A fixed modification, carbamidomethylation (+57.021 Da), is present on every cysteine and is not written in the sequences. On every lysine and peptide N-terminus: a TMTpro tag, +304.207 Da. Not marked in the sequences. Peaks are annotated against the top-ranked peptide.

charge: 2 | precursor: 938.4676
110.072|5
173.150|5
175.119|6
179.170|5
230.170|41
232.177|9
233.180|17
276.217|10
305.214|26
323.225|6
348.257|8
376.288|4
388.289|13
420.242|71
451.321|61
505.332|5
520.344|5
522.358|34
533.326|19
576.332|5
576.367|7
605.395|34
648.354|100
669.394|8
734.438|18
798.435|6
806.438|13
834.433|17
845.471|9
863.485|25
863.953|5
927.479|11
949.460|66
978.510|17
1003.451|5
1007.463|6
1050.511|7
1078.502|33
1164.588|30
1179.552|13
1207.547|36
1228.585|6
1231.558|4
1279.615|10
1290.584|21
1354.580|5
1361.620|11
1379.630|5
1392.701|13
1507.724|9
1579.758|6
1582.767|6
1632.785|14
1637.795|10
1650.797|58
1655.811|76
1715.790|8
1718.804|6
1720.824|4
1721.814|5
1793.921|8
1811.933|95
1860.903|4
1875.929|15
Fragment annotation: 451.32 is y1 +K, 522.36 is y2 +A, 669.39 is y3 +M[+15.9949], 798.44 is y4 +E, 927.48 is y5 +E, 1228.59 is y7 +WD, 420.24 is b1 +D, 533.33 is b2 +L, 648.35 is b3 +D, 834.43 is b4 +W, 949.46 is b5 +D, 1078.50 is b6 +E, 1207.55 is b7 +E, 1354.58 is b8 +M[+15.9949], 605.40 is y3-CH4SO, 734.44 is y4-CH4SO, 863.49 is y5-CH4SO, 978.51 is y6-CH4SO, 1164.59 is y7-CH4SO, 1279.62 is y8-CH4SO, 1392.70 is y9-CH4SO, 1290.58 is b8-CH4SO, 1361.62 is b9-CH4SO, 505.33 is a2, 806.44 is a4, 1050.51 is a6, 1179.55 is a7, 1875.93 is p, 305.21 is tag ion
Matches:
1. DLDWDEEM[+15.9949]AK [99%]
Elemental formula: C69[13C]14H128N14[15N]4O28S; Precursor mass error: -0.6 ppm; Share of listed intensity explained: 60%; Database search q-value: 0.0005; Neutral mass: 1874.921 Da

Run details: Sample source (organism): Homo sapiens. Digestion of the proteins employed trypsin. MS used: Q Exactive HF-X. Fragments with a clear isotope pattern were recalculated as singly charged ions.